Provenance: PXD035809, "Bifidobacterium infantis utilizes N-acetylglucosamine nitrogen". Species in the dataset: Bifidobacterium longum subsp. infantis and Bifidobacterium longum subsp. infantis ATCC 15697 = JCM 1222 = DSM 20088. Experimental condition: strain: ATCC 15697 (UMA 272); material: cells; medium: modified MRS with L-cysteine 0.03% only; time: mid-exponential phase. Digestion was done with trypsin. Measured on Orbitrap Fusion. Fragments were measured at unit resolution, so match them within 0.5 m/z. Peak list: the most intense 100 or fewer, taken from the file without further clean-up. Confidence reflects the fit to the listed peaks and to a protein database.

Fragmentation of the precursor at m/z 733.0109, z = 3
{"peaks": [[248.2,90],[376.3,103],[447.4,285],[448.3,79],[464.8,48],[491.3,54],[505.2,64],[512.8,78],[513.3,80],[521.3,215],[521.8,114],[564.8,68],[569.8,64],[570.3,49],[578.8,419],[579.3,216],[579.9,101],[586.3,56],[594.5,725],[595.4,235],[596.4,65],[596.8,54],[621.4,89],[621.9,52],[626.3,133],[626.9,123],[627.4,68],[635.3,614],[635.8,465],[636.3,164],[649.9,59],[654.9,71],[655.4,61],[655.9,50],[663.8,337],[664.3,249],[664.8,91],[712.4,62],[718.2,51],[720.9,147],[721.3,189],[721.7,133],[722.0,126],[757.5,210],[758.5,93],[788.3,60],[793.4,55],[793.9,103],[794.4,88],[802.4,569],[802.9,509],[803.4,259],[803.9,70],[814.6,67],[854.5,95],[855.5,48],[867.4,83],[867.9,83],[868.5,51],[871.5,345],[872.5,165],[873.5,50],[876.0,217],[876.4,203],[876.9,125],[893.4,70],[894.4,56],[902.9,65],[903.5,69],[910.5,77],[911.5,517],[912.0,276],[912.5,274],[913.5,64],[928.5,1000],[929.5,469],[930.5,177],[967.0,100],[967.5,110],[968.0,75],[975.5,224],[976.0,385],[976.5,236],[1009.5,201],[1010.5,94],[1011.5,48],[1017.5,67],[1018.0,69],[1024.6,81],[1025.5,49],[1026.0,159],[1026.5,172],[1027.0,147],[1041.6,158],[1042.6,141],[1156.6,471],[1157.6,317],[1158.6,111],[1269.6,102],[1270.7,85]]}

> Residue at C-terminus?
Lysine (K)

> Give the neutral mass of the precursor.
First m/z − 1.00728, then × 3: 2196.011 Da.

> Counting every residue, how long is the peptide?
Its length is 19 residues.

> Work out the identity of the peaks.
y2 = 248.2; y3 = 376.3; y4 = 447.4; y4 iso1 = 448.3; y8(2+) = 464.8; b9(2+) = 505.2; y9(2+) = 521.3; b10-H2O(2+) = 569.8; b10(2+) = 578.8; y5 = 594.5; y5 iso1 = 595.4; b11-H2O(2+) = 626.3; b11(2+) = 635.3; b12-H2O(2+) = 654.9; b12(2+) = 663.8; b13(2+) = 720.9; y6 = 757.5; y6 iso1 = 758.5; b14(2+) = 802.4; y7-NH3 = 854.5; y7-NH3 iso1 = 855.5; y7 = 871.5; y7 iso1 = 872.5; b15(2+) = 876.0; y8-H2O = 910.5; b16(2+) = 911.5; y8 = 928.5; y8 iso1 = 929.5; b17(2+) = 975.5; b9 = 1009.5; b9 iso1 = 1010.5; y9-NH3 = 1024.6; y9-NH3 iso1 = 1025.5; b18(2+) = 1026.0; y9 or y18(2+) = 1041.6; b10 = 1156.6; b10 iso1 = 1157.6; b11 = 1269.6; b11 iso1 = 1270.7

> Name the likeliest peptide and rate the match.
DGDQDVHELFLGNYFAQTK [firm, 99%]

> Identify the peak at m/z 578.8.
The signal at m/z 578.8 is annotated b10(2+): the first 10 residues (DGDQDVHELF), charge 2+.

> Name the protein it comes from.
Glucose-6-phosphate isomerase (pgi, Q8G7I6, Bifidobacterium longum), residues 434 to 452.